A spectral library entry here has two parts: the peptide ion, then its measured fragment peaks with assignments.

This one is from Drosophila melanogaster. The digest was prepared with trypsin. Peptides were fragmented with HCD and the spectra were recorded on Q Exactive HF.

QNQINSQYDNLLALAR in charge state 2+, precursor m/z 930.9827
136.075 17 imm. Y
173.092 28
175.119 29 y1
201.087 21
223.107 16
225.099 19 b2-H2O
226.082 27 b2-NH3
243.109 32 b2
246.155 24 y2
316.114 44
353.154 19 b3-H2O
354.140 68 b3-NH3
359.239 23 y3
371.166 42 b3
402.246 13
422.210 15
430.277 31 y4
466.245 14 b4-H2O
539.306 21
543.359 18 y5
652.389 22
758.395 14
770.489 44 y7
838.489 21
885.517 25 y8
909.527 24
921.977 35 p-H2O²⁺
1024.541 15
1048.578 47 y9
1138.597 30
1176.631 25 y10
1177.651 13
1251.676 22
1263.664 52 y11
1298.676 14
1360.688 17 y12-NH3
1377.709 100 y12
1414.740 14
1443.734 52
1490.804 30 y13
Confidence: confident

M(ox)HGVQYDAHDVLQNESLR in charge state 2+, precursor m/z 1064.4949
175.119 16 y1
221.103 33 b2-CH4SO
278.124 12 b3-CH4SO
285.101 31 b2
342.122 15 b3
375.232 15 y3
413.197 15 a4
441.189 22 b4
471.292 13
473.272 45
505.251 12 b5-CH4SO
545.332 21
569.251 12 b5
618.321 18 y5
746.382 24 y6
783.335 13 b7-CH4SO
847.335 14 b7
859.461 35 y7
922.451 48 y16²⁺
958.530 44 y8
964.456 17
990.980 21 y17²⁺
991.465 15
1014.977 19
1023.989 29
1032.500 100 p-CH4SO²⁺
1055.504 21 p-H2O²⁺
1055.984 21 p-NH3²⁺
1073.568 30 y9
1143.661 36
1144.666 56
1210.615 36 y10
1281.651 54 y11
1396.681 36 y12
1414.715 24
1559.742 36 y13
1670.782 15 y14-NH3
1687.812 32 y14
1843.907 27 y16
1844.884 20
Confidence: confident

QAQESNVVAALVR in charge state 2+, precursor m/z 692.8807
101.072 25 a1
102.056 32 imm. E
143.118 42 internal VA-CO
155.082 26
171.113 32 internal VA
175.119 29 y1
182.093 34 b2-H2O
200.103 23 b2
219.518 33
231.098 30
241.082 31
258.109 23 internal QE
302.134 50
310.213 22
311.134 45 b3-NH3
401.708 63
440.177 21 b4-NH3
458.248 23
493.204 38
499.770 100
529.346 53 y5
564.286 21
628.415 76 y6
663.309 22
683.876 79 p-H2O²⁺
689.321 34
727.483 30 y7
802.412 64
841.529 38 y8
873.442 21
915.494 48
928.561 86 y9
972.516 34
986.526 21
998.531 42
1057.602 66 y10
1085.608 21
1168.632 35 y11-NH3
1185.660 45 y11
1216.627 28
Confidence: confident

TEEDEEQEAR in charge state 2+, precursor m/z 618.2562
86.097 25
102.056 11 imm. E
129.103 18
130.087 7
140.071 22
147.113 21
168.066 19
175.120 38 y1
185.092 11
200.140 8
203.104 100 a2
219.983 61
220.005 20
231.099 65 b2
239.072 5
245.077 5 internal ED
246.157 24 y2
274.020 5
274.428 6
274.588 5
302.753 5
344.141 6
357.176 15
358.179 23 y3-NH3
375.197 6 y3
375.244 10
443.273 7
486.240 5 y4-NH3
503.260 23 y4
504.275 22
553.236 20
574.300 11
599.358 7
600.358 11
601.308 5
632.304 26 y5
761.340 27 y6
876.373 41 y7
987.401 8 y8-H2O
1005.414 77 y8
Confidence: confident

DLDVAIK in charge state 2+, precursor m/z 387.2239
54.995 3
54.999 2
55.001 2
55.004 2
55.126 2
57.137 2
57.173 3
57.177 3
59.531 2
70.066 10
72.082 8 imm. V
84.082 7 imm. K-NH3
86.097 50 imm. L/I
88.040 5 a1
110.072 5
120.081 13
129.103 8 y1-H2O
130.087 7 y1-NH3
141.103 5
143.094 2
147.113 20 y1
156.078 2
171.114 2 internal VA
175.119 3
183.114 7
187.109 5 internal DV-CO
193.139 9
201.124 100 a2
215.102 7 internal DV
219.102 19
229.119 7 b2
251.151 6
260.198 12 y2
286.140 26 internal DVA
288.205 2
331.235 9 y3
344.146 4 b3
370.200 11
430.302 8 y4
545.329 19 y5
Confidence: confident

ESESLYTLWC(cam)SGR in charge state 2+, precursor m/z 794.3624
110.072 7
120.081 33
126.056 6
129.103 10
130.086 7
136.076 33 imm. Y
147.113 11
154.256 7
159.092 8 imm. W
173.129 9 internal SL-CO
175.119 24 y1
187.107 9
187.145 9 internal TL-CO
199.072 37 b2-H2O
201.123 6 internal SL
215.103 6
215.139 7 internal TL
217.082 12 b2
219.113 8
243.134 8
302.776 6
316.152 7
319.173 9 y3
328.117 7 b3-H2O
330.167 9 internal ESL
397.136 21
415.148 25 b4-H2O
424.160 23
424.221 9
479.206 24 y4
501.229 9
510.217 8
665.281 64 y5
778.370 44 y6
879.414 79 y7
1042.476 100 y8
1155.573 22 y9
1157.636 8
1160.618 8
1242.600 31 y10
Confidence: confident